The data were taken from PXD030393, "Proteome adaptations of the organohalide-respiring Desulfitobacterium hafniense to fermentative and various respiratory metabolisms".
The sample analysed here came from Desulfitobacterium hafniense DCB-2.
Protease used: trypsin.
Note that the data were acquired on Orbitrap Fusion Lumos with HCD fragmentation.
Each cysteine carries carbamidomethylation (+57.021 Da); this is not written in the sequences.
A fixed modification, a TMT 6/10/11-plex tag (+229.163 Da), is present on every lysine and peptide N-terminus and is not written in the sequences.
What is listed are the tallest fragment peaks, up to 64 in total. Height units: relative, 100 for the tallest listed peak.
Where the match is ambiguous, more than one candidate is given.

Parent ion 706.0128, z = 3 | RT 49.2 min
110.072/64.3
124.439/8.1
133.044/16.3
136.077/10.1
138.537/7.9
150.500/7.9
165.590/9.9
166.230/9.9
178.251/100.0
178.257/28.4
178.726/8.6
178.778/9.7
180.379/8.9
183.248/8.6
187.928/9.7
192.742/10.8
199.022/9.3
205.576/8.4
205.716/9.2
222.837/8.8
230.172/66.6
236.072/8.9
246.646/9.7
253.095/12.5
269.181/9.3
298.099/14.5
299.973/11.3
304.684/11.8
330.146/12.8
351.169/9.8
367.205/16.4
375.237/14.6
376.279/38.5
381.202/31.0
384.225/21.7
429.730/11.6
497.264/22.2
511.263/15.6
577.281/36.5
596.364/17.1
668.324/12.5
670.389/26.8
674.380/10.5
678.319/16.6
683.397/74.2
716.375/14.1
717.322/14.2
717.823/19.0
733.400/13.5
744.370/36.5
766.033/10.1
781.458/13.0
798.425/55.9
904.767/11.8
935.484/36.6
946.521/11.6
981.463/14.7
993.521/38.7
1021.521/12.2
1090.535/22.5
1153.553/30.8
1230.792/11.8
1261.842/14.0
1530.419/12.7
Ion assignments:
376.279: y1 +K
596.364: y3 +GY
683.397: y4 +S
798.425: y5 +D
935.484: y6 +H
678.319: y9(2+) +PYC
381.202: b5(2+)
429.730: b6(2+) +P
1021.521: b7 +Y
511.263: b7(2+)
717.322: b10(2+) +CHD
744.370: b5-NH3
993.521: a7
110.072: imm H
133.044: imm C(cam)
136.077: imm Y
230.172: whole tag
717.823: b10(2+) 13C
Top hit: RGTGCPYCHDSGYK [confident]
Mods: only the fixed ones; Mass error: +6.3 ppm; Cleavages seen: 8 of 13; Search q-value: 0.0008; Order not shown by the fragments: R1-C5, G12-Y13